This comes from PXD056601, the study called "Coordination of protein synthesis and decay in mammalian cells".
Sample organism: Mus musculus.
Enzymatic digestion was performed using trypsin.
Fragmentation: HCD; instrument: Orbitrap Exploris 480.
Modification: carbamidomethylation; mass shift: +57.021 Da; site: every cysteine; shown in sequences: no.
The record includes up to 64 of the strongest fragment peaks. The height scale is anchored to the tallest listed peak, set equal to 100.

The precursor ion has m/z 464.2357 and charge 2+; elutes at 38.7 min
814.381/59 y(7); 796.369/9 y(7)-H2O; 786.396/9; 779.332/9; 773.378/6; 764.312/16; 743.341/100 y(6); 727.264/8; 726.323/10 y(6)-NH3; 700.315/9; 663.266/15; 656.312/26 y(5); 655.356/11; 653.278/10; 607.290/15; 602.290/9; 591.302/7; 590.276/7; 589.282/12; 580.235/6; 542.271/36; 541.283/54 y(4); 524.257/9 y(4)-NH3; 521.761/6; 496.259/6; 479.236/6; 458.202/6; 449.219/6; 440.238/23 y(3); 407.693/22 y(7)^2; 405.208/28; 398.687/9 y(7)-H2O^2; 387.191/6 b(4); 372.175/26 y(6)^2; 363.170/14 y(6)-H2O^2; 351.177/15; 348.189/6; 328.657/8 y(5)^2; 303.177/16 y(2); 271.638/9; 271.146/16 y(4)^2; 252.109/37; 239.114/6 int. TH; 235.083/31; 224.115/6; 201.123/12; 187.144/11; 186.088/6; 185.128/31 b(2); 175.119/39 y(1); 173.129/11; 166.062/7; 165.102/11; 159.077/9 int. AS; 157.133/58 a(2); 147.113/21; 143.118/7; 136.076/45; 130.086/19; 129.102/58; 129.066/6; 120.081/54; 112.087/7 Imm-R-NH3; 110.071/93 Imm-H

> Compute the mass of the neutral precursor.
That works out to 926.457 Da: (m/z − 1.00728) × 2.

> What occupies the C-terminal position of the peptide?
Arginine, i.e. R.

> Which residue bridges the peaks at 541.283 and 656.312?
A gap of 115.029 fits aspartate (D), residue mass 115.027.

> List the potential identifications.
{"LASDTHQR": "confident"}

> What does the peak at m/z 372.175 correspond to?
m/z 372.175 is y(6)^2: the last 6 residues (SDTHQR), charge 2+.